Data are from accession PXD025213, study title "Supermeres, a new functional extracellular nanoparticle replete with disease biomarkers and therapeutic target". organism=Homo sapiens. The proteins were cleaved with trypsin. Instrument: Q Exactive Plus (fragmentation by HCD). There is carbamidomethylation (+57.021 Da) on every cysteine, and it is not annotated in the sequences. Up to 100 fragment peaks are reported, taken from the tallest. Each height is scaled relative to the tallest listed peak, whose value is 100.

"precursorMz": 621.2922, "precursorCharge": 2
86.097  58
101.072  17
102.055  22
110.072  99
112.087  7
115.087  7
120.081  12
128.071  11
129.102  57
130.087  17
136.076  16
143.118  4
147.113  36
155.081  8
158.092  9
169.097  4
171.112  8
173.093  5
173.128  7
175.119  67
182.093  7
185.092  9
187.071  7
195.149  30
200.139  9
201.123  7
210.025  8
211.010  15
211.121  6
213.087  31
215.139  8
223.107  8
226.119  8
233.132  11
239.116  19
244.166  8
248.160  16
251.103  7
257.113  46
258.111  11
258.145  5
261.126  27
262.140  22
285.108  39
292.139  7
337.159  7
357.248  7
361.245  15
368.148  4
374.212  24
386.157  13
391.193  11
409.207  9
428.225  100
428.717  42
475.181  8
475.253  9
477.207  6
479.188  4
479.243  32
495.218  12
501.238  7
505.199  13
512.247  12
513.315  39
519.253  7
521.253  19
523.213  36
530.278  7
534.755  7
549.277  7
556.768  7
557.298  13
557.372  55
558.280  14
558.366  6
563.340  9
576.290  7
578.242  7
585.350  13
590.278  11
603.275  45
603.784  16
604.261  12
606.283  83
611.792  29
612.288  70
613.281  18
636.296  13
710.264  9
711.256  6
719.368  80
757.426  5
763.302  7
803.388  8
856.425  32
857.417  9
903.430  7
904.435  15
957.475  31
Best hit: [Delta:H(2)C(2)]-EETHLSQSER
Reliability: 80%
Competing matches: another sequence or form (prob. 20%)
Annotation: [(110.07, "imm. H"), (606.28, "y5+"), (719.37, "y6+"), (612.29, "precursor-H2O++"), (175.12, "y1+"), (86.10, "imm. L/I"), (257.11, "a2+"), (428.72, "y7++"), (285.11, "b2+"), (523.21, "b4+"), (856.43, "y7+"), (479.24, "y8++"), (957.48, "y8+"), (102.06, "imm. E"), (239.12, "int. TH"), (101.07, "imm. Q"), (386.16, "b3+"), (505.20, "b4-H2O+"), (636.30, "b5+"), (495.22, "a4+"), (128.07, "a1+"), (391.19, "y3+"), (158.09, "y1-NH3+"), (519.25, "y4+"), (173.13, "int. LS-CO"), (534.76, "y9-H2O++"), (112.09, "imm. R-NH3"), (501.24, "y4-H2O+"), (201.12, "int. LS"), (211.12, "int. TH-CO"), (368.15, "b3-H2O+")]